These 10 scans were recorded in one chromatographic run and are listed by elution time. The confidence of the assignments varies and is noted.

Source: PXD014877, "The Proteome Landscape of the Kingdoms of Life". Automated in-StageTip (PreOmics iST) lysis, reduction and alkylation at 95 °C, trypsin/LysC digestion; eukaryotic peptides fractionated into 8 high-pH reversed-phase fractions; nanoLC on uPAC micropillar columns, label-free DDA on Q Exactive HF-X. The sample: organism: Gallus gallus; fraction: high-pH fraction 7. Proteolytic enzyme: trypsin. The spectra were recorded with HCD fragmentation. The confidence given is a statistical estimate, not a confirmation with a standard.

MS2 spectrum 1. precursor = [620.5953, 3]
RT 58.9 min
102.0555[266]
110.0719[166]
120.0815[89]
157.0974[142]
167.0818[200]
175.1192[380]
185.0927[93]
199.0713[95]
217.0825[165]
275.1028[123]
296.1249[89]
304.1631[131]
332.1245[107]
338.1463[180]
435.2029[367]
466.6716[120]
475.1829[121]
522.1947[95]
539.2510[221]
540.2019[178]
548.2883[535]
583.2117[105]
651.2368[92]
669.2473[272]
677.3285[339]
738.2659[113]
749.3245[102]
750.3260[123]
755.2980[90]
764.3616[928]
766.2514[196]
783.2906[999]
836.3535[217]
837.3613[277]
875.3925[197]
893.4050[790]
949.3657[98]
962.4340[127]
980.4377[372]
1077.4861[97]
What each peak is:
m/z 175.12: y_1
m/z 304.16: y_2
m/z 435.20: y_3
m/z 548.29: y_4
m/z 677.33: y_5
m/z 764.36: y_6
m/z 893.41: y_7
m/z 980.44: y_8
m/z 1077.49: y_9
m/z 539.25: y_9++
m/z 338.15: b_3
m/z 540.20: b_5
m/z 669.25: b_6
m/z 783.29: b_7
m/z 875.39: y_7-H2O
m/z 962.43: y_8-H2O
m/z 522.19: b_5-H2O
m/z 651.24: b_6-H2O
m/z 949.37: b_9-H2O
m/z 475.18: b_9-H2O++
m/z 102.06: a_1
m/z 755.30: a_7
m/z 157.10: internal-PS-CO
m/z 167.08: internal-PS-H2O
m/z 185.09: internal-PS
m/z 199.07: internal-SE-H2O
m/z 217.08: internal-SE
m/z 110.07: immonium H
Proposed sequence: EAHSDENPSESELMER, 99%
Precursor error: +0.1 ppm; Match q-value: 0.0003; Protein's organism: Gallus gallus

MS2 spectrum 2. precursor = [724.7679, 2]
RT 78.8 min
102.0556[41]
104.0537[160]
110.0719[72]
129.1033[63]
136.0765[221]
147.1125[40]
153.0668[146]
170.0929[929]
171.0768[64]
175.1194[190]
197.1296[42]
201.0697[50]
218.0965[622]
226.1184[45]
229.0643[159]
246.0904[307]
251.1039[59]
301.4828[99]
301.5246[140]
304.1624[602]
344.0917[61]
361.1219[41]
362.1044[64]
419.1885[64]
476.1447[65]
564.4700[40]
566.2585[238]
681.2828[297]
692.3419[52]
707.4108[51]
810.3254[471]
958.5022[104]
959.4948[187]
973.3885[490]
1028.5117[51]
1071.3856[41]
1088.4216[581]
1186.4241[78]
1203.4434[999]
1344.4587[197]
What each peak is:
m/z 175.12: y_1
m/z 304.16: y_2
m/z 419.19: y_3
m/z 566.26: y_4
m/z 681.28: y_5
m/z 810.33: y_6
m/z 973.39: y_7
m/z 1088.42: y_8
m/z 1203.44: y_9
m/z 246.09: b_2
m/z 361.12: b_3
m/z 476.14: b_4
m/z 1071.39: y_8-NH3
m/z 1186.42: y_9-NH3
m/z 229.06: b_2-NH3
m/z 344.09: b_3-NH3
m/z 218.10: a_2
m/z 362.10: internal-MDD
m/z 102.06: immonium E
m/z 104.05: immonium M
m/z 136.08: immonium Y
Proposed sequence: NMDDYEDFDER, 99%
Precursor error: +1.0 ppm; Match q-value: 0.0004; Protein's organism: Gallus gallus

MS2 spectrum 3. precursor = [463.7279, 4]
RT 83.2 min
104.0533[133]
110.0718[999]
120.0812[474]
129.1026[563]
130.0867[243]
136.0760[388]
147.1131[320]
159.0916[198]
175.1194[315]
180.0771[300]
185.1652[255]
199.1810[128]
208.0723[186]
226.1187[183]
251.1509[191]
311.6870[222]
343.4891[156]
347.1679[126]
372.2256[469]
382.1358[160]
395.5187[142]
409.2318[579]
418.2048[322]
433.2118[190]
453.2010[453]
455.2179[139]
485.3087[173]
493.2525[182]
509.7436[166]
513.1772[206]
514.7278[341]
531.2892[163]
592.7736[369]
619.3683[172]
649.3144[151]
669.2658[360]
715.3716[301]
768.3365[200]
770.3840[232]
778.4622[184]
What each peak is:
m/z 175.12: y_1
m/z 493.25: y_4
m/z 514.73: y_8++
m/z 343.49: y_8+++
m/z 592.77: y_10++
m/z 395.52: y_10+++
m/z 649.31: y_11++
m/z 433.21: y_11+++
m/z 770.38: y_13++
m/z 110.07: immonium H
m/z 120.08: immonium F
Proposed sequence: NPTELIGVHC[Carbamidomethyl]THGFNR, 90%
Precursor error: -1.1 ppm; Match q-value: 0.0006; Protein's organism: Gallus gallus

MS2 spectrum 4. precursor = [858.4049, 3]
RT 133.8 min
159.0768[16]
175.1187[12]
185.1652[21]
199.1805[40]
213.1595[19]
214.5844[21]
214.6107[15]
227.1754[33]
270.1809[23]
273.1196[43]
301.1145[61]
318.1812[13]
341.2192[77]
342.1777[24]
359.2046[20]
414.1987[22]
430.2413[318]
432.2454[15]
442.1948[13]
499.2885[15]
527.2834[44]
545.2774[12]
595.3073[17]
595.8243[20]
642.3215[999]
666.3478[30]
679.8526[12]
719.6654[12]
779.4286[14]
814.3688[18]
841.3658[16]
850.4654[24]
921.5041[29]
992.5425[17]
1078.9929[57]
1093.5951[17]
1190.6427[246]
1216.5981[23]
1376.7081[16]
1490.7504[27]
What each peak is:
m/z 175.12: y_1
m/z 1078.99: y_18++
m/z 213.16: b_2
m/z 270.18: b_3
m/z 841.37: b_15-H2O++
m/z 185.17: a_2
Proposed sequence: VLGFPC[Carbamidomethyl]NQFGHQENATNEEILR, 60%

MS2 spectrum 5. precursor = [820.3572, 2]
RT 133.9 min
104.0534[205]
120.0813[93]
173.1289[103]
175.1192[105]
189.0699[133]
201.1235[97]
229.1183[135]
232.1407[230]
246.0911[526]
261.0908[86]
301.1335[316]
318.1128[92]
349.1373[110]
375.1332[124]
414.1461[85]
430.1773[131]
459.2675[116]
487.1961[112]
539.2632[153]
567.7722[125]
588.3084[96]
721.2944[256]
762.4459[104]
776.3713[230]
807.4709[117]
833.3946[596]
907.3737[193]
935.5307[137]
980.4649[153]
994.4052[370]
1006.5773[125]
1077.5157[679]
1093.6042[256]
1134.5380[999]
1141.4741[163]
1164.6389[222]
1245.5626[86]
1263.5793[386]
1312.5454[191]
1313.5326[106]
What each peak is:
m/z 175.12: y_1
m/z 232.14: y_2
m/z 459.27: y_4
m/z 588.31: y_5
m/z 776.37: y_7
m/z 833.39: y_8
m/z 980.46: y_9
m/z 1077.52: y_10
m/z 539.26: y_10++
m/z 1134.54: y_11
m/z 567.77: y_11++
m/z 1263.58: y_12
m/z 189.07: b_2
m/z 246.09: b_3
m/z 1245.56: y_12-H2O
m/z 261.09: internal-ME
m/z 318.11: internal-GME
m/z 375.13: internal-MEN
m/z 104.05: immonium M
m/z 120.08: immonium F
Proposed sequence: MGGMEGPFGGMENIGR, 99%
Precursor error: +2.8 ppm; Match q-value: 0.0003; Protein's organism: Gallus gallus
Likely interfering peptide: ASGEMASAQYITAALR/2 at m/z 820.41, with y_7 807.47, y_8 935.53, y_10 1093.60, y_11 1164.64

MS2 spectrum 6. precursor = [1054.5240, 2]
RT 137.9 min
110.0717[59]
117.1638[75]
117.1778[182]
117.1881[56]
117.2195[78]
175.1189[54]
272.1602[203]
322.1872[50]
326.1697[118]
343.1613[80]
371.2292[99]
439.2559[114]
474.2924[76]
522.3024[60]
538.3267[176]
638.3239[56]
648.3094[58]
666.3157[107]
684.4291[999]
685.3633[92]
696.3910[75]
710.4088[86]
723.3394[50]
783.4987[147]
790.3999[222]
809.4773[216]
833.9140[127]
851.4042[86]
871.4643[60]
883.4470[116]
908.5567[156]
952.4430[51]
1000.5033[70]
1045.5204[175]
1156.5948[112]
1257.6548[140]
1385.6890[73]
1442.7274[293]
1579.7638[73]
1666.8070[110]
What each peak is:
m/z 175.12: y_1
m/z 322.19: y_2
m/z 522.30: y_4
m/z 685.36: y_5
m/z 871.46: y_7
m/z 1000.50: y_8
m/z 1156.59: y_10
m/z 1257.65: y_11
m/z 1385.69: y_12
m/z 1442.73: y_13
m/z 1579.76: y_14
m/z 790.40: y_14++
m/z 1666.81: y_15
m/z 833.91: y_15++
m/z 883.45: y_16++
m/z 343.16: b_4
m/z 666.32: b_7
m/z 723.34: b_8
m/z 851.40: b_9
m/z 952.44: b_10
m/z 648.31: b_7-H2O
m/z 638.32: a_7
m/z 1045.52: p-H2O++
m/z 110.07: immonium H
Proposed sequence: GGLDVSHGQTGVESVYTVFR, 99%
Precursor error: +0.0 ppm; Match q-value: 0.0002; Protein's organism: Gallus gallus

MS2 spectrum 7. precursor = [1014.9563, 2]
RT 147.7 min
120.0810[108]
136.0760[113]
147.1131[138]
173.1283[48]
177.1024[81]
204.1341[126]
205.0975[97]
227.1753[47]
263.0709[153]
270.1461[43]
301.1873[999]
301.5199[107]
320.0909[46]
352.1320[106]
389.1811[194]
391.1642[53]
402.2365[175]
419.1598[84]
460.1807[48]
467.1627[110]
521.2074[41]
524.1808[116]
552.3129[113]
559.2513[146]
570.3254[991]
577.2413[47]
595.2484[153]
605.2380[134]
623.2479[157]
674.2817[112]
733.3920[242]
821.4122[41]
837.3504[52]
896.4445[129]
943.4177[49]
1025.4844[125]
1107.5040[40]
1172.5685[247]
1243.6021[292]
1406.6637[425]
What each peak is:
m/z 147.11: y_1
m/z 204.13: y_2
m/z 301.19: y_3
m/z 402.24: y_4
m/z 570.33: y_6
m/z 733.39: y_7
m/z 896.44: y_8
m/z 1025.48: y_9
m/z 1172.57: y_10
m/z 1243.60: y_11
m/z 1406.66: y_12
m/z 205.10: b_2
m/z 352.13: b_3
m/z 467.16: b_4
m/z 524.18: b_5
m/z 623.25: b_6
m/z 552.31: y_6-H2O
m/z 460.18: b_5-CH4SO
m/z 559.25: b_6-CH4SO
m/z 605.24: b_6-H2O
m/z 177.10: a_2
m/z 263.07: internal-M[Oxidation]D
m/z 270.15: internal-PAT
m/z 320.09: internal-M[Oxidation]DG
m/z 419.16: internal-M[Oxidation]DGV
m/z 120.08: immonium F
m/z 136.08: immonium Y
Proposed sequence: GFM[Oxidation]DGVYAFEYYPATPGK, 99%
Precursor error: +0.3 ppm; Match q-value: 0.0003

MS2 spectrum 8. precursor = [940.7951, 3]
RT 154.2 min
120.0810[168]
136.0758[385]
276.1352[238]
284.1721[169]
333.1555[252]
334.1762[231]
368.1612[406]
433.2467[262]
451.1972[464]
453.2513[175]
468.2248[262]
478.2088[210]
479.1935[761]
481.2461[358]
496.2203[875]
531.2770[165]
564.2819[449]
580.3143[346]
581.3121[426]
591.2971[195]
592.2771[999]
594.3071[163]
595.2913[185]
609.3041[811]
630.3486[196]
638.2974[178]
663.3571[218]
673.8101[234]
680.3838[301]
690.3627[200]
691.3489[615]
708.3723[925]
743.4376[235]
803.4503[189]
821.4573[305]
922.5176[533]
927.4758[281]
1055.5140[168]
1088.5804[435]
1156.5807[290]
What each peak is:
m/z 284.17: y_2
m/z 594.31: y_4
m/z 927.48: y_7
m/z 1156.58: y_9
m/z 531.28: b_5
m/z 630.35: b_6
m/z 743.44: b_7
m/z 690.36: y_5-NH3
m/z 691.35: y_11-NH3++
m/z 334.18: internal-GYI
m/z 120.08: immonium F
m/z 136.08: immonium Y
Proposed sequence: KTDSVVIFSGEGSDELTQGYIYFHK, 90%
Precursor error: -0.7 ppm; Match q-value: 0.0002

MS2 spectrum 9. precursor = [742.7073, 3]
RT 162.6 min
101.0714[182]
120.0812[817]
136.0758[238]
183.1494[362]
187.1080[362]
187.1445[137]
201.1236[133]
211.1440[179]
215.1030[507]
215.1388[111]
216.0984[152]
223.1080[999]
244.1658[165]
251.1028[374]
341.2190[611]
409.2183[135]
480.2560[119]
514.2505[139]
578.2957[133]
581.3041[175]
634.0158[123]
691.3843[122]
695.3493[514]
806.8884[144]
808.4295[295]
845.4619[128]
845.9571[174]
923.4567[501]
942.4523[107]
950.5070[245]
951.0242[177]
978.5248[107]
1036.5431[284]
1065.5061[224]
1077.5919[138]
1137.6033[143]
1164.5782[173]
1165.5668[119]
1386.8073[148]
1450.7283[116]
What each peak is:
m/z 409.22: y_3
m/z 480.26: y_4
m/z 581.30: y_5
m/z 695.35: y_6
m/z 808.43: y_7
m/z 923.46: y_8
m/z 1036.54: y_9
m/z 215.14: b_2
m/z 942.45: b_8
m/z 187.14: a_2
m/z 101.07: immonium Q
m/z 120.08: immonium F
m/z 136.08: immonium Y
Proposed sequence: LTQEQLDNFTLDINTAYAR, 99%
Precursor error: +1.6 ppm; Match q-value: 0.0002

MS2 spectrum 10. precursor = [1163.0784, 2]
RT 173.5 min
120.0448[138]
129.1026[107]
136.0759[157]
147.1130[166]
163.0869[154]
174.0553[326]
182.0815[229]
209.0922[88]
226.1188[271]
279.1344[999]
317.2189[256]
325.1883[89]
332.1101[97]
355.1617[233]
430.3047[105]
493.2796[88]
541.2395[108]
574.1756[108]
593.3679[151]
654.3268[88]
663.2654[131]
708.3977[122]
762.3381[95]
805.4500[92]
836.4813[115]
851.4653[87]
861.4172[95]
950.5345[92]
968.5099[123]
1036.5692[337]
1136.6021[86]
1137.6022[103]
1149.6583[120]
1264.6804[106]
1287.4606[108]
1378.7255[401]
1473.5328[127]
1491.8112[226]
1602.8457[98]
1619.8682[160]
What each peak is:
m/z 147.11: y_1
m/z 663.27: b_6
m/z 762.34: b_7
m/z 861.42: b_8
m/z 129.10: y_1-H2O
Proposed sequence: [Gln->pyro-Glu]-QHLGDEVVLFTTDGASQFHLK, 60%